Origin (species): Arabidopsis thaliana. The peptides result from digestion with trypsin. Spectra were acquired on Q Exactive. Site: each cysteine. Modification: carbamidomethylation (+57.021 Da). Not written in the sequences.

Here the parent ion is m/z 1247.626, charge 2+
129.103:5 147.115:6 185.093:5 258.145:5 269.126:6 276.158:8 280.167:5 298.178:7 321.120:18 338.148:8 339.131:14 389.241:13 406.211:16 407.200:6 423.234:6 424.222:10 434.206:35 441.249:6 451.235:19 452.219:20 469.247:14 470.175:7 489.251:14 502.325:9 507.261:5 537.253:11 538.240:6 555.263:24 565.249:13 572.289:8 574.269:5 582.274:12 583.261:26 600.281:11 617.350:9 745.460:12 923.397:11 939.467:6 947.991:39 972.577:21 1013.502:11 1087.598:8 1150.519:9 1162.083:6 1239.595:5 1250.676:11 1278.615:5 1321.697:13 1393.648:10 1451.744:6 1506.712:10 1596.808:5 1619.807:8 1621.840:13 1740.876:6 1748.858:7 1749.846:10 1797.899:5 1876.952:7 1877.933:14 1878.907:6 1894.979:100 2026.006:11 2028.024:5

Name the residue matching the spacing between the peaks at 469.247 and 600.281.
The spacing of 131.034 matches methionine (M), whose residue mass is 131.040.

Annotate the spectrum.
129.103 y1-H2O, 147.115 y1, 185.093 internal PS, 258.145 y2-H2O, 269.126 b3, 276.158 y2, 280.167 internal PSL-H2O, 298.178 internal PSL, 338.148 b4-H2O, 339.131 b4-NH3, 389.241 y3, 434.206 internal SFQA, 441.249 a5, 451.235 b5-H2O, 452.219 b5-NH3, 469.247 b5, 502.325 y4, 572.289 a6, 582.274 b6-H2O, 583.261 b6-NH3, 600.281 b6, 617.350 y5, 745.460 y6, 939.467 y17-NH3^2, 947.991 y17^2, 972.577 y8, 1013.502 y18^2, 1087.598 y9, 1162.083 y21^2, 1250.676 y10, 1321.697 y11, 1596.808 y13, 1740.876 y15, 1797.899 y16, 1876.952 y17-H2O, 1877.933 y17-NH3, 1894.979 y17, 2026.006 y18

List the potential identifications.
NGPSLMPGGSFQAYDNIKDILEK (prob. 99%)

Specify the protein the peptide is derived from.
6-phosphogluconate dehydrogenase, decarboxylating 1, chloroplastic (PGD1, Q9SH69), residues 142 to 164 (shared; other genes: 2).

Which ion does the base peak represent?
The peak at m/z 1894.979 is assigned to y17, which represents the last 17 residues (PGGSFQAYDNIKDILEK), charge 1+.

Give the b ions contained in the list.
b3, b5 and b6.

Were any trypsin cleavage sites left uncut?
The peptide has 1, after K18.